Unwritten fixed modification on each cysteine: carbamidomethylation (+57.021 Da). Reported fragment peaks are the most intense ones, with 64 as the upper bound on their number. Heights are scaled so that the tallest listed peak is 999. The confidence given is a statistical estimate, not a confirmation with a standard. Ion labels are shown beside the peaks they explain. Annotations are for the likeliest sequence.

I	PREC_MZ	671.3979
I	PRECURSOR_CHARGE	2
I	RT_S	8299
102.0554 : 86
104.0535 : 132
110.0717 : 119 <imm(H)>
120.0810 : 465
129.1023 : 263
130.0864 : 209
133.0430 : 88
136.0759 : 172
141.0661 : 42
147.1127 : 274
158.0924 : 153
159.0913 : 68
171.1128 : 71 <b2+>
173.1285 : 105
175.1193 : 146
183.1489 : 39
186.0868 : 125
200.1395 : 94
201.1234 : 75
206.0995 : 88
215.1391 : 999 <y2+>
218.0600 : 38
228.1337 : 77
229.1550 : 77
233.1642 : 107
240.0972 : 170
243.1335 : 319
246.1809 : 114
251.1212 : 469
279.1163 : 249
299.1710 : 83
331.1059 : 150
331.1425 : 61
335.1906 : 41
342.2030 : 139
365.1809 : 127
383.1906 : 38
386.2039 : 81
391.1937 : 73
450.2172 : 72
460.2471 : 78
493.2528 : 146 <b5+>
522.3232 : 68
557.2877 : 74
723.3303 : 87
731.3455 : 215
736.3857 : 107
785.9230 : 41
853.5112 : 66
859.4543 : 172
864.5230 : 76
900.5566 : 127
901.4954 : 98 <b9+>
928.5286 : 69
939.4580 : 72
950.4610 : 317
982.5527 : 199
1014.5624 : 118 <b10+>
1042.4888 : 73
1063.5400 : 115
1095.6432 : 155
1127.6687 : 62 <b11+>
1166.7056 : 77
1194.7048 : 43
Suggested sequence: AVHANPPTLLLPV (confidence 0.60)

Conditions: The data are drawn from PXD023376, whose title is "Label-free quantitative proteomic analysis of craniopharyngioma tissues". The biological source of the sample is Homo sapiens. Label-free proteomic comparison of the two craniopharyngioma subtypes, adamantinomatous (ACP) and papillary (PCP), using frozen tumor tissue. Six ACP and six PCP tumors were each analysed by single-run LC-MS/MS to find subtype-associated protein changes. Proteins were cut into peptides with trypsin. Setup: Q Exactive Plus, HCD.